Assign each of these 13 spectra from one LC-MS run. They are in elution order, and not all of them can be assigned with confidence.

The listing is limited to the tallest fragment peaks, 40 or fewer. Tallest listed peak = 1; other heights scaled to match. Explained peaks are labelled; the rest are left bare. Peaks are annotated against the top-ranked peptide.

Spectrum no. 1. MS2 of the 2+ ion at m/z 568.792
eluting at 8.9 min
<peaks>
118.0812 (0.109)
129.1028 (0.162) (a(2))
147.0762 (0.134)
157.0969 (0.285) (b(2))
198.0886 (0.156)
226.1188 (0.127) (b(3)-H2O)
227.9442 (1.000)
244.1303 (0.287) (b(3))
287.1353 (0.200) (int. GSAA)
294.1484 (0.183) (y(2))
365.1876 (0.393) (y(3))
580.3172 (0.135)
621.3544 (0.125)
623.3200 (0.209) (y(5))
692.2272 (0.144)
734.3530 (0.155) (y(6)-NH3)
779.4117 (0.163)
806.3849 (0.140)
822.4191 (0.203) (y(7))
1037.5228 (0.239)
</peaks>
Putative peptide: VGSAAQTR(cit)AM(ox)K (strong, 90%)
Calculated monoisotopic mass: 1135.5656 Da; Cleavages seen: 6 of 10; Stretches of unproven order: V1-G2, A5-Q6, T7-R8, M10-K11

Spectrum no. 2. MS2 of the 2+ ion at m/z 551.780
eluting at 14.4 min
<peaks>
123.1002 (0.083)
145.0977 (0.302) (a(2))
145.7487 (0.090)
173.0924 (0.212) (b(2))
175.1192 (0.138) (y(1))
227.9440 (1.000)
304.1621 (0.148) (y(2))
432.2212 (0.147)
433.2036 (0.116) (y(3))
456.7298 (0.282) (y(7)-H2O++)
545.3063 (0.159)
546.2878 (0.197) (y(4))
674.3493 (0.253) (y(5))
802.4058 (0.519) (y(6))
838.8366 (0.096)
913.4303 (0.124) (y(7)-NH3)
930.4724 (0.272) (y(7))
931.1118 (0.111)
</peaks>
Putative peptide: TAQQQLEQ(deam)R (strong, 90%); or TAQQQ(deam)LEQR (very weak, 5%)
Calculated monoisotopic mass: 1101.5415 Da; Cleavages seen: 7 of 8; Source protein: Ermin (Ermn, Q5EBJ4); Species: Mus musculus; Stretches of unproven order: T1-A2

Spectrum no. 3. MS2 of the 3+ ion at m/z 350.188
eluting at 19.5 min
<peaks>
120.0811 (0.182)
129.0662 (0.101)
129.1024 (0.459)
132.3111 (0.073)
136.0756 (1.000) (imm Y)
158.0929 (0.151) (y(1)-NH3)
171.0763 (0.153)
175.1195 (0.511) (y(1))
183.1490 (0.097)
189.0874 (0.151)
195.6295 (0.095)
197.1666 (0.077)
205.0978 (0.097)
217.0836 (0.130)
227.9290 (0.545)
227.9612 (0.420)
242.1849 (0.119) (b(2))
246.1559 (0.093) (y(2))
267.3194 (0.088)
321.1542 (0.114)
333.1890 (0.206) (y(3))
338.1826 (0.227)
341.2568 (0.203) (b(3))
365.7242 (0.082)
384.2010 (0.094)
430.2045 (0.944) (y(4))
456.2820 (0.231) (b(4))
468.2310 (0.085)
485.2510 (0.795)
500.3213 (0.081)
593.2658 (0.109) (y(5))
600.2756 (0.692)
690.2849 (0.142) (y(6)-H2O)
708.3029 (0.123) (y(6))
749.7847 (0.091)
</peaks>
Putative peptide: KLVDYD(-h2o)SAR (strong, 90%)
Calculated monoisotopic mass: 1047.5349 Da; Cleavages seen: 7 of 8; Stretches of unproven order: K1-L2

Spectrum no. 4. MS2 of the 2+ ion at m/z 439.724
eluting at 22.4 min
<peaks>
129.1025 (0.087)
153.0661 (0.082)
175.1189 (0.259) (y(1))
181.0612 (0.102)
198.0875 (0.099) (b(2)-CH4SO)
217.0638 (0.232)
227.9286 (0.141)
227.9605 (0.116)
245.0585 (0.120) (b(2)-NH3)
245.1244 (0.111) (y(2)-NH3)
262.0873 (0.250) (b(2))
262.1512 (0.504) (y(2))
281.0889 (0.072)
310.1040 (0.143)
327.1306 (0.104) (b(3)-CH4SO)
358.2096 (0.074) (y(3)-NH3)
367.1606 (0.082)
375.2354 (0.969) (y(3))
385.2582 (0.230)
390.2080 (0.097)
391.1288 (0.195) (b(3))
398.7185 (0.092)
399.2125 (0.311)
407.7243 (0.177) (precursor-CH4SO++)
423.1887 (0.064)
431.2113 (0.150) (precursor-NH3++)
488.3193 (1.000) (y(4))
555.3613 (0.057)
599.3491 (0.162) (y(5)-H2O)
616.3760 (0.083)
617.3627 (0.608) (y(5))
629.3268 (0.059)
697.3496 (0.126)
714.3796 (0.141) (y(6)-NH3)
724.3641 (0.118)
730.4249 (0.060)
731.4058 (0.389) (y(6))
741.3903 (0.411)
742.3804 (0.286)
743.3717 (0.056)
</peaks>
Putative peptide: M(ox)NQ(deam)LLSR (very strong, 99%)
Calculated monoisotopic mass: 877.4328 Da; Cleavages seen: 6 of 6; Stretches of unproven order: none

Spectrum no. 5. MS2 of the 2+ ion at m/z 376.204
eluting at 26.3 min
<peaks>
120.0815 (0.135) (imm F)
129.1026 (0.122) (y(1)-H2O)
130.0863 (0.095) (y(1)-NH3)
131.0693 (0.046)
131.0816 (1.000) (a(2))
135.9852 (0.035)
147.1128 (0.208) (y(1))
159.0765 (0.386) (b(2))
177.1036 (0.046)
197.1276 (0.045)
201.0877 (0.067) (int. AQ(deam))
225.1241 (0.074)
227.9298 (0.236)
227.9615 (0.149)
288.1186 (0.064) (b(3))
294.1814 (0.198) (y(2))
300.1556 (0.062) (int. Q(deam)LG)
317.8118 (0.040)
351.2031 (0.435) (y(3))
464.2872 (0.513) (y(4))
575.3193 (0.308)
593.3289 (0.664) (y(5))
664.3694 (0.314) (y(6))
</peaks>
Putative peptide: SAQ(deam)LGFK (very strong, 99%)
Calculated monoisotopic mass: 750.3912 Da; Cleavages seen: 6 of 6; Source protein: Dihydrolipoyl dehydrogenase, mitochondrial (Dld, O08749); Species: Mus musculus; Stretches of unproven order: none

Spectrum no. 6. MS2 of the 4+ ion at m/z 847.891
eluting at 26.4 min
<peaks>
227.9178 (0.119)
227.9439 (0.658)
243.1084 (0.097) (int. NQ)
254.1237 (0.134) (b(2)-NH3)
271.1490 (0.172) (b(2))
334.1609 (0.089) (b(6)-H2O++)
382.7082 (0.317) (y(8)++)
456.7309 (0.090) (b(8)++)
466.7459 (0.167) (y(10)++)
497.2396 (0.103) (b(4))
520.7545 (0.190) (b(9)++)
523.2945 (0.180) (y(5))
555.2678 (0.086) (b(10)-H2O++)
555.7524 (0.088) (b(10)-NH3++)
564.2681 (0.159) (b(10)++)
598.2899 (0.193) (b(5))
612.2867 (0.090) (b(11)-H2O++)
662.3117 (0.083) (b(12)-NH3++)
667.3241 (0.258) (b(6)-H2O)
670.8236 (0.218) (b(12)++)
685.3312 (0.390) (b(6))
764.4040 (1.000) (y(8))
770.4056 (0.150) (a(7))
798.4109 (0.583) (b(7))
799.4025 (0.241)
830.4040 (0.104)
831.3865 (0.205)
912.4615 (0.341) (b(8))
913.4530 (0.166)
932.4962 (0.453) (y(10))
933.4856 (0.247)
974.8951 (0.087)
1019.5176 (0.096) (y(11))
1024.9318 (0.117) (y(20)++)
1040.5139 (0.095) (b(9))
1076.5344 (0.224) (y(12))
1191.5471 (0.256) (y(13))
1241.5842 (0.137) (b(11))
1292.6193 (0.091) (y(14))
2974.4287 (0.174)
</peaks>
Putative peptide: NRPETSLNQSNVTTEDM(ox)YTN(deam)GSPAPGSPAHAK (very strong, 98%)
Calculated monoisotopic mass: 3387.5273 Da; Cleavages seen: 17 of 31; Source protein: 55 kDa erythrocyte membrane protein (Mpp1, P70290); Species: Mus musculus; Stretches of unproven order: N1-R2, P3-E4, T13-Y18, P23-A24, P25-S27, P28-K32

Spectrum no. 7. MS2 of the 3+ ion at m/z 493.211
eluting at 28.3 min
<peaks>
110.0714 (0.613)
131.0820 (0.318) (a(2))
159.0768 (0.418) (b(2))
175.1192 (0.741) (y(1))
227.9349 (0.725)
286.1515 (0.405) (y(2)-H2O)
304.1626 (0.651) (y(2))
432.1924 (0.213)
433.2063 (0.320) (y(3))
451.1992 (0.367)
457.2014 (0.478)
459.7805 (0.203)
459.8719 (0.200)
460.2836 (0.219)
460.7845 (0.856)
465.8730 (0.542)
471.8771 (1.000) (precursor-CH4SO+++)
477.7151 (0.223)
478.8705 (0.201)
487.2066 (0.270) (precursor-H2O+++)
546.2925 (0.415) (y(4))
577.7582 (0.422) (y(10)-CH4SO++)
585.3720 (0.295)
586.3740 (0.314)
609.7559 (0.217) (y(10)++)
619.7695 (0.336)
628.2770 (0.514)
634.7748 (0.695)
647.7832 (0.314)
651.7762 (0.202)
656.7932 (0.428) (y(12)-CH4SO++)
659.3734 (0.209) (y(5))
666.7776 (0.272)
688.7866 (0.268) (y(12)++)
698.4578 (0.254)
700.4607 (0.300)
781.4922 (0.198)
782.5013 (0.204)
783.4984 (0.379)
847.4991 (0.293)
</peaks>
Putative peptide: TGTAEM(ox)SSILEER with a calcium ion in place of two protons (+37.947 Da) (unlocalised) (strong, 90%)
Source protein: ATP synthase F(1) complex subunit alpha, mitochondrial (Atp5f1a, Q03265); Species: Mus musculus

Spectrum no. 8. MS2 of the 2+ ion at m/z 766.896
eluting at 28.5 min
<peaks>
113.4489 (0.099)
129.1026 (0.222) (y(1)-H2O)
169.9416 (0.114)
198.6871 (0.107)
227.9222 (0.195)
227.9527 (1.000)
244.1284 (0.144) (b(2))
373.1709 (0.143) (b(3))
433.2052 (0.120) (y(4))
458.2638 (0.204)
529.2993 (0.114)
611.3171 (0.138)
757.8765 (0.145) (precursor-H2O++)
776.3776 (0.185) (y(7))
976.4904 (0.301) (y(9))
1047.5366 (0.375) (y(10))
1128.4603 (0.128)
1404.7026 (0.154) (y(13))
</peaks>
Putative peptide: KDEIATVETINN(deam)GK (moderate, 70%); or KDEIATVETIN(deam)NGK (very weak, 25%)
Source protein: 4-trimethylaminobutyraldehyde dehydrogenase (Aldh9a1, Q9JLJ2); Species: Mus musculus

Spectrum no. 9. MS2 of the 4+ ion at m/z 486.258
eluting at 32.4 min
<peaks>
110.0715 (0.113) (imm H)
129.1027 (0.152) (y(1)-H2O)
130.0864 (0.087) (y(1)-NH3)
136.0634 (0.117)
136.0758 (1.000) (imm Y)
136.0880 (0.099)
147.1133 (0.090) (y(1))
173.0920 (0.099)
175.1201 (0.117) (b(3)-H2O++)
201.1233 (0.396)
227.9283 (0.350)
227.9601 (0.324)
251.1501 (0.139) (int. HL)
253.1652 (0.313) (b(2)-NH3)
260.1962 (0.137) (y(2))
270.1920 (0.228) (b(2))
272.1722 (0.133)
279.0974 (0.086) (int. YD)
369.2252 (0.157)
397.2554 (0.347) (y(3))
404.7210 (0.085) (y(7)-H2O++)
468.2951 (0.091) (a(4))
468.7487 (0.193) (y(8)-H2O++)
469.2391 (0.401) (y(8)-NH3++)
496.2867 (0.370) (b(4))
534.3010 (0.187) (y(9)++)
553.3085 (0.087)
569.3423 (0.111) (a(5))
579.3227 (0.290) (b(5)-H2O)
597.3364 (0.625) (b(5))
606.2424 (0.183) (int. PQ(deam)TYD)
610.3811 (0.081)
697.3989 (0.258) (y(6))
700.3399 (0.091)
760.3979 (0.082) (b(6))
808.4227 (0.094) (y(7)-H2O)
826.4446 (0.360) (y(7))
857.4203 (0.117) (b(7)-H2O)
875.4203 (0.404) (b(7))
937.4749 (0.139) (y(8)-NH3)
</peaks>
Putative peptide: LRPQ(deam)TYDLQESNVHLK (very strong, 98%)
Calculated monoisotopic mass: 1940.9956 Da; Cleavages seen: 10 of 15; Source protein: Septin-8 (Septin8, Q8CHH9); Species: Mus musculus; Stretches of unproven order: L1-R2, P3-Q4, L8-Q9, S11-V13

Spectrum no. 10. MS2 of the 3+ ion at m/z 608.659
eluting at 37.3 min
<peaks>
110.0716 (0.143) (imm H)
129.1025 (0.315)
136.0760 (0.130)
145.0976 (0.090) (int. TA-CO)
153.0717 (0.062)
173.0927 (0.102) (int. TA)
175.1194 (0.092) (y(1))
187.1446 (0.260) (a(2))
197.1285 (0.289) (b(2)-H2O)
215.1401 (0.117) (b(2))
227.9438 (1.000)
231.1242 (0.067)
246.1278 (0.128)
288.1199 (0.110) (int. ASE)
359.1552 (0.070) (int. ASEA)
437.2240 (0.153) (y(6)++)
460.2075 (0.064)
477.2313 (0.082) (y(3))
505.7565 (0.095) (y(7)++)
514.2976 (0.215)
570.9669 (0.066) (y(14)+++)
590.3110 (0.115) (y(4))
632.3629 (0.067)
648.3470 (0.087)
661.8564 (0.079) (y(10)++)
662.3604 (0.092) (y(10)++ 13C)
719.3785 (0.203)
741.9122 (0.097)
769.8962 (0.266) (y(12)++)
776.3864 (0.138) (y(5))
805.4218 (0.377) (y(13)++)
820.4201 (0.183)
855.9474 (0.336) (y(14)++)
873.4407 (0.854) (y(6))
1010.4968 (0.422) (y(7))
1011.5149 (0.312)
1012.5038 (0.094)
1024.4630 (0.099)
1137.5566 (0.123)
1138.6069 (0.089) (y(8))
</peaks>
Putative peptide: ITASEALKHPWIC(pam)QR (moderate, 75%); or another sequence or form (very weak, 25%)

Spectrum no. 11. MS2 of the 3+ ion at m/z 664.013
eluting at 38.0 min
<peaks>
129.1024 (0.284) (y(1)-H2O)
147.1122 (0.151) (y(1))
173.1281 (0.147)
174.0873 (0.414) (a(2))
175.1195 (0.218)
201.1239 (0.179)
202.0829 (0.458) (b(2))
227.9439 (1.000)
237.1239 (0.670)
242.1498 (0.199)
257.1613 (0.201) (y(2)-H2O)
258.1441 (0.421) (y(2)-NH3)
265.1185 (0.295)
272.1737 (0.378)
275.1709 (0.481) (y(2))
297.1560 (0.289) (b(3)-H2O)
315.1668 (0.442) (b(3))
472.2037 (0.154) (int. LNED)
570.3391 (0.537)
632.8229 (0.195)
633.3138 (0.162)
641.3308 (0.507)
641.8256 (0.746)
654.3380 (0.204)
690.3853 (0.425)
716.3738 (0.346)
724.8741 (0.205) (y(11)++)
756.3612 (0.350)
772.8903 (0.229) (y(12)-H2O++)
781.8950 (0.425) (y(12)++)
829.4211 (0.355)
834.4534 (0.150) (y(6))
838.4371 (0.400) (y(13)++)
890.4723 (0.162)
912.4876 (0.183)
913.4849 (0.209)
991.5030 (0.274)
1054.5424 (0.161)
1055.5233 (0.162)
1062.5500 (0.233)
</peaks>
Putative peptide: NSLLNEDLEKVKNW(diox)QK (very weak, 35%); or another sequence or form (moderate, 65%)

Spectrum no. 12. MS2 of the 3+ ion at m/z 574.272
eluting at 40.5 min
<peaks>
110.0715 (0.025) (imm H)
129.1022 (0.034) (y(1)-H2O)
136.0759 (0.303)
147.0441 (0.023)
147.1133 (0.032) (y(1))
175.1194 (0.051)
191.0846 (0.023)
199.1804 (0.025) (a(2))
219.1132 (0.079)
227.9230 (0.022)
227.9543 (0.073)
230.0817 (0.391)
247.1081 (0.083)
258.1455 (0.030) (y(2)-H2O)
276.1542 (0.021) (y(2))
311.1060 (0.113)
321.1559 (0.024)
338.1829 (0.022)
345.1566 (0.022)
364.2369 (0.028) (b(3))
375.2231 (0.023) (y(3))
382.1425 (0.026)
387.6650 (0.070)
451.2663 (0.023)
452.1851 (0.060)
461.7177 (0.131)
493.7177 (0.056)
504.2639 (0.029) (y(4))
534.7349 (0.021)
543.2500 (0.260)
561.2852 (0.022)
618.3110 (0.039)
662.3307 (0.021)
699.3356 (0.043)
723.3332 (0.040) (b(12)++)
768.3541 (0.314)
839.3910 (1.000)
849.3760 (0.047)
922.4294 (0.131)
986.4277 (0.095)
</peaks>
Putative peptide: LLHEVQELTTEVEK + an iron(III) ion in place of three protons (+52.911 Da) (site open) (weak, 40%); or another sequence or form (weak, 60%)

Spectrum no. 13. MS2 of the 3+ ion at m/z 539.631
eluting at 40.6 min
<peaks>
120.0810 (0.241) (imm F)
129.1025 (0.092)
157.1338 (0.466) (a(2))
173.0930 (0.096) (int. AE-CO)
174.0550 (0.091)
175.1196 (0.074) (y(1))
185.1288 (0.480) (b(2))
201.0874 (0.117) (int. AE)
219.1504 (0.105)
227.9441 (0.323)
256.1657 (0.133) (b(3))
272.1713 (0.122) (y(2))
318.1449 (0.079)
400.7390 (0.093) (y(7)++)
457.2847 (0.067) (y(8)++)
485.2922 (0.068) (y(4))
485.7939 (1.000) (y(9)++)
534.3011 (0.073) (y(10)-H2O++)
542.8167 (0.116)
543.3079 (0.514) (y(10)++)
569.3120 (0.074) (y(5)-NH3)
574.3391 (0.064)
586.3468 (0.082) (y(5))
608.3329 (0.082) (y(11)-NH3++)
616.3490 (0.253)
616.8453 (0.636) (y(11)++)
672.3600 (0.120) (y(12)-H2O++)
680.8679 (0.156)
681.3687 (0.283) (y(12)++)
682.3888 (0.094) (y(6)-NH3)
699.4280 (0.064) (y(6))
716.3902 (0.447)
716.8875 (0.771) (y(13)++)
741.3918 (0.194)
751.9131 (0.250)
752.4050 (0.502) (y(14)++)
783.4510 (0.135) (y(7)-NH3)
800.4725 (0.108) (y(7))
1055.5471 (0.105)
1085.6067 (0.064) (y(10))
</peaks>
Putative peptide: LAAEFN(deam)GLTLTGRPR (very strong, 99%)
Calculated monoisotopic mass: 1615.8682 Da; Cleavages seen: 13 of 14; Source protein: Ankyrin repeat domain 34A (Ankrd34a, B2RW11); Species: Mus musculus; Stretches of unproven order: G12-R13

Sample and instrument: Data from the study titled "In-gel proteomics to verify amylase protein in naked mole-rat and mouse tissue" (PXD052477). The study covers Mus musculus and Heterocephalus glaber. Sample conditions: extract: in-gel tryptic digest. The protein sample was treated with trypsin for digestion. How were the spectra acquired? On Orbitrap Exploris 480, using HCD.